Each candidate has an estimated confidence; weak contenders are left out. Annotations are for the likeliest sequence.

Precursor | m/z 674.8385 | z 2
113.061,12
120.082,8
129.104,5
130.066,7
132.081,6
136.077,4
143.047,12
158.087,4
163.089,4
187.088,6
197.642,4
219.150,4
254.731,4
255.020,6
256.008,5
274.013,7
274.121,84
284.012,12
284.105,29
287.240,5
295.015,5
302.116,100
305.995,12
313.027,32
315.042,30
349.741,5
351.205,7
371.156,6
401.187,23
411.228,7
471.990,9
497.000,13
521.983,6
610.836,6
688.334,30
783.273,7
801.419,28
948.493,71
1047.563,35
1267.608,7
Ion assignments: 411.228 is y3 | 688.334 is y5 | 801.419 is y6 | 948.493 is y7 | 1047.563 is y8 | 302.116 is b2 | 401.187 is b3 | 129.104 is y1-H2O | 284.105 is b2-H2O | 274.121 is a2 | 120.082 is F immonium | 136.077 is Y immonium
Assignment: DWVFLNYTYK (low, 50%); DWVFINYTYK (low, 50%)

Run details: Derived from Homo sapiens. Digestion: trypsin. The spectra were recorded with HCD fragmentation.